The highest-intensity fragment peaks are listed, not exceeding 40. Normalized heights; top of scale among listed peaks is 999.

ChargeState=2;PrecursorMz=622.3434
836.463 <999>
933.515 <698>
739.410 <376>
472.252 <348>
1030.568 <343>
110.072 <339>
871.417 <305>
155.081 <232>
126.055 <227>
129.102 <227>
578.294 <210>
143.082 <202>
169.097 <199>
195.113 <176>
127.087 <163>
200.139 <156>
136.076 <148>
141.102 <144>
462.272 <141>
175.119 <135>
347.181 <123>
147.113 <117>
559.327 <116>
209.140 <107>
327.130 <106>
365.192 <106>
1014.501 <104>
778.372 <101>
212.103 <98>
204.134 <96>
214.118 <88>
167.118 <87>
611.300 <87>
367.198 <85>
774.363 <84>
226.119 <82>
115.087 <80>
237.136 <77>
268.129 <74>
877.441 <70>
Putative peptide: AAAPPPPAVPNNK
Probability: 99%
Modified residues: none
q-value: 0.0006
Measured neutral mass: 1242.672 Da
Residues whose order the peaks leave open: P7-V9, P10-N12
Identified fragments: 115.087 [a2]; 129.102 [y1-H2O]; 141.102 [int AP-CO]; 143.082 [b2]; 147.113 [y1]; 167.118 [int PP-CO]; 169.097 [int AP]; 195.113 [int PP]; 212.103 [int PN]; 214.118 [b3]; 462.272 [int PPPAV]; 472.252 [y4]; 559.327 [int PPPPAV]; 739.410 [y7]; 836.463 [y8]; 933.515 [y9]; 1030.568 [y10]

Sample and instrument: Organisms in this study: Spodoptera frugiperda and Trichoplusia ni. Conditions of this sample: strain: Sf21; material: cells; extract: tryptic peptides, high pH reversed-phase prefractionated; method: MaxQuant Andromeda peak list, HCD FTMS. Protease used: trypsin. Processing: isotope clusters collapsed and converted to charge 1; other peaks left as measured.